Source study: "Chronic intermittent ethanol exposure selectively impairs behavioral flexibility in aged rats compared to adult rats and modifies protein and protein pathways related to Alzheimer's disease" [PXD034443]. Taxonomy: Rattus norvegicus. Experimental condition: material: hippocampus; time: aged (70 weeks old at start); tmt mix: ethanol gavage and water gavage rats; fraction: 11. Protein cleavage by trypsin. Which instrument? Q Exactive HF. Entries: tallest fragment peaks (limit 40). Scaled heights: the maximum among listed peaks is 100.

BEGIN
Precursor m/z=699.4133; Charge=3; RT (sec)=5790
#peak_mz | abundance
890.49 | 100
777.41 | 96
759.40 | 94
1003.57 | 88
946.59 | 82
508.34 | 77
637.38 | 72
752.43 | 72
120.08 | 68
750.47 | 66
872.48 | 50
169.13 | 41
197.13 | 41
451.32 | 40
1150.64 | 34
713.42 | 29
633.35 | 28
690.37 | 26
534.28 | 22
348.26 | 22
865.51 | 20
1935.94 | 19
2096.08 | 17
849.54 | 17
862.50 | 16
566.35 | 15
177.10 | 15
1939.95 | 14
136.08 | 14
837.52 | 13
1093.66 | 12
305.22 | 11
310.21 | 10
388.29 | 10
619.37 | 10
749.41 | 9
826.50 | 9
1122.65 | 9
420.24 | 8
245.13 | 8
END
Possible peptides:
1. (+304.21)-DNVGSLLFPVIEGK(+304.21) | 0.99
Formula: C84[13C]14H160N18[15N]4O27
Mass error: +0.3 ppm
Intensity explained: 81%
Bond coverage: 13 of 13
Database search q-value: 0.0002
Taxon: Rattus norvegicus
Order not fixed by the main ion series: none
Peaks accounted for:
120.08 → F immonium
169.13 → internal PV-CO
197.13 → internal PV
245.13 → internal FP
305.22 → tag ion
310.21 → internal PVI
420.24 → b1
451.32 → y1
508.34 → y2
534.28 → b2
619.37 → y3-H2O
633.35 → b3
637.38 → y3
690.37 → b4
749.41 → a5
750.47 → y4
759.40 → b5-H2O
777.41 → b5
849.54 → y5
862.50 → a6
872.48 → b6-H2O
890.49 → b6
946.59 → y6
1003.57 → b7
1093.66 → y7
1122.65 → a8
1150.64 → b8